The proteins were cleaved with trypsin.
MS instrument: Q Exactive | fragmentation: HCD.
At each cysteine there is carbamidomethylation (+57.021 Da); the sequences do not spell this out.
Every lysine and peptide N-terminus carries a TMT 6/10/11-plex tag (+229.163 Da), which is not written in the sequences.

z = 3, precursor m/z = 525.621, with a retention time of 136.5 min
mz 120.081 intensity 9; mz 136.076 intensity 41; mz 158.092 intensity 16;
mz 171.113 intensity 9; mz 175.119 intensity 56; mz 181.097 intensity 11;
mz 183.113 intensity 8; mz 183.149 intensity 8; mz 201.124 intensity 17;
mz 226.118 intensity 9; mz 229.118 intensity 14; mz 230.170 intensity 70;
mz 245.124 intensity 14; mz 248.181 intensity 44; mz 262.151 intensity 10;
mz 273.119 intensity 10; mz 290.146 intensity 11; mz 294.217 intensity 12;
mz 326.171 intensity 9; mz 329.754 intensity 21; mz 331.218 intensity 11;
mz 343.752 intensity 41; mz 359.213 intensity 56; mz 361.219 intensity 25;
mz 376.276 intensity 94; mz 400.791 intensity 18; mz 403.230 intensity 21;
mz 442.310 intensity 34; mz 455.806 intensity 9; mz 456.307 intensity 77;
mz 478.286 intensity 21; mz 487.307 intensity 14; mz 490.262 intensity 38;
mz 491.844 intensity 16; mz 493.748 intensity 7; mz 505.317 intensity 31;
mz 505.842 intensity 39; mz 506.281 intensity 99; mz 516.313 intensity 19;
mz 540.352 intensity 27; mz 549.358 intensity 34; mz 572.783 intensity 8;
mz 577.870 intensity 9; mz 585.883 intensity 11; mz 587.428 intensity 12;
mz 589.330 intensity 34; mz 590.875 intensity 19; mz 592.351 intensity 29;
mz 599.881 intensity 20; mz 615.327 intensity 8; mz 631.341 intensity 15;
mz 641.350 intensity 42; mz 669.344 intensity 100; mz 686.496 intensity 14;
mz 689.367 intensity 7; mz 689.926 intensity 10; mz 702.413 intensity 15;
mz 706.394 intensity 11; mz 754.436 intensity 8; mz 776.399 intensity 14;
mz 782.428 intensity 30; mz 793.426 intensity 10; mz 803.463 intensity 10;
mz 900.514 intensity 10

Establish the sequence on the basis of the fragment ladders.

A neutral mass of 1573.841 Da follows from the precursor at m/z 525.621 with charge 3+.

Beginning at water plus a proton (19.018), read the y ions from the C-terminus:
y1 376.276: +357.258 = K(+229.16)
y2 505.317: +129.041 = E
y3 592.351: +87.034 = S
y4 706.394: +114.043 = N
y5 793.426: +87.032 = S
The whole peptide (MH+) lies 781.42 above the last y ion, matching a gap, left open

b ions in order from the N-terminus, measured from a proton (1.007):
b1 359.213: +358.206 = E with the terminal +229.16
b2 506.281: +147.068 = F
b3 669.344: +163.063 = Y
b4 782.428: +113.084 = L/I

This spectrum was matched to EFYLSNSEK, which has a computed mass of 1573.839 Da. Note that the steps do not separate L from I.

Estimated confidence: 99%
Annotated peaks: 120.081 (immonium F) | 136.076 (immonium Y) | 230.170 (intact tag) | 331.218 (a1+) | 359.213 (b1+) | 376.276 (y1+) | 478.286 (a2+) | 487.307 (y2-H2O+) | 505.317 (y2+) | 506.281 (b2+) | 592.351 (y3+) | 641.350 (a3+) | 669.344 (b3+) | 689.367 (y4-NH3+) | 706.394 (y4+) | 754.436 (a4+) | 776.399 (y5-NH3+) | 782.428 (b4+) | 793.426 (y5+)
Likely interfering peptide: KVPQVSTPTLVEVSR/4 at m/z 525.32, with 175.119 (y1+) | 262.151 (y2+) | 361.219 (y3+) | 490.262 (y4+) | 589.330 (y5+) | 686.496 (b2+) | 702.413 (y6+) | 803.463 (y7+) | 900.514 (y8+)